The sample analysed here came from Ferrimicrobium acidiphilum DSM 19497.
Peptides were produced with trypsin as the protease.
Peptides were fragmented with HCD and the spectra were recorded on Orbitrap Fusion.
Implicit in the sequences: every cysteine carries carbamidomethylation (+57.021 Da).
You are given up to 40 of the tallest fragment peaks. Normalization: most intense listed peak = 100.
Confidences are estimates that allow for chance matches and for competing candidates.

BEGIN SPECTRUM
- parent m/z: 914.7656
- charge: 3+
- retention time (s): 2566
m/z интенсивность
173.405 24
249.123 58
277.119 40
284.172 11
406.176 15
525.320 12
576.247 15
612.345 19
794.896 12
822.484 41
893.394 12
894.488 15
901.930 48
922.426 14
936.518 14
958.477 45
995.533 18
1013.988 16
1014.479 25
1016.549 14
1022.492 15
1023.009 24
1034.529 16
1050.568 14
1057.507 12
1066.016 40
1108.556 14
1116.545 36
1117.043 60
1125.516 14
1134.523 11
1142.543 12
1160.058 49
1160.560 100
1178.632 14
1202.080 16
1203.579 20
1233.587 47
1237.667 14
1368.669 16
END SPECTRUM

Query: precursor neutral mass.
2741.275 Da. Working: subtract the proton mass 1.00728 from the m/z, then multiply by 3.

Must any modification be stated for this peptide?
Yes, it carries oxidation on M12.

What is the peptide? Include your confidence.
EFFSTSQLSQFM[Oxidation]DQNNPLSGLAHK (prob. 99%)

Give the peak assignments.
a2 249.12
b2 277.12
y2 284.17
b3-18 406.18
y5 525.32
y6 612.35
y8 822.48
y16^2 901.93
b8-18 922.43
y9 936.52
y17^2 958.48
y18-17^2 1013.99
y18^2 1022.49
y10 1050.57
y19-17^2 1057.51
y19^2 1066.02
y20^2 1116.55
y20^2 M+1 1117.04
y21^2 1160.06
y21^2 M+1 1160.56
y11 1178.63
y22^2 1233.59

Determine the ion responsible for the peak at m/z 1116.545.
You are looking at y20^2 at m/z 1116.545, which corresponds to the last 20 residues (TSQLSQFMDQNNPLSGLAHK), charge 2+.